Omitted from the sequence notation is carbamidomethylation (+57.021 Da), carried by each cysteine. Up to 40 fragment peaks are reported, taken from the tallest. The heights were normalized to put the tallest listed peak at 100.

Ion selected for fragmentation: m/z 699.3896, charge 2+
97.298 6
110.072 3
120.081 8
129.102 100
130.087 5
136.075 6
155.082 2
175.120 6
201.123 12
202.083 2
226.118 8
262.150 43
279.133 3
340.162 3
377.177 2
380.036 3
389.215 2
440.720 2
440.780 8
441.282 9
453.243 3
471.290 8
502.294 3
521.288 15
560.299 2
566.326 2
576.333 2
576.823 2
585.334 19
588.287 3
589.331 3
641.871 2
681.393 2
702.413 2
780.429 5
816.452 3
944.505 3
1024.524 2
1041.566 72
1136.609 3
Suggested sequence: DIKPQNLLVDSR (99%)
Modifications: none | Chemical formula: C60H104N18O20 | Monoisotopic mass: 1396.7674 Da | Mass error: -2.0 ppm | Intensity explained: 55% | Bond coverage: 10 of 11 | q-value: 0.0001 | Protein: Putative cell-cycle-associated protein kinase GSK (TGGT1_265330, A0A125YY75) | Organism: Toxoplasma gondii | Neutral mass: 1396.765 Da
Fragment assignments:
97.298 6 ?
110.072 3 ?
120.081 8 ?
129.102 100 ?
130.087 5 ?
136.075 6 ?
155.082 2 ?
175.120 6 y1
201.123 12 a2
202.083 2 ?
226.118 8 internal-PQ
262.150 43 y2
279.133 3 ?
340.162 3 internal-PQN
377.177 2 y3
380.036 3 ?
389.215 2 ?
440.720 2 ?
440.780 8 ?
441.282 9 ?
453.243 3 internal-PQNL
471.290 8 ?
502.294 3 b9-H2O^2
521.288 15 y9^2
560.299 2 b10-NH3^2
566.326 2 internal-PQNLL
576.333 2 y10-H2O^2
576.823 2 y10-NH3^2
585.334 19 y10^2
588.287 3 ?
589.331 3 y5
641.871 2 y11^2
681.393 2 ?
702.413 2 y6
780.429 5 ?
816.452 3 y7
944.505 3 y8
1024.524 2 y9-NH3
1041.566 72 y9
1136.609 3 b10

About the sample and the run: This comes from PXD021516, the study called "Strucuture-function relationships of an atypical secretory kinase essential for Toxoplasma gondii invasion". Source organism: Toxoplasma gondii GT1. Protein cleavage by trypsin. MS/MS acquired on Q Exactive Plus.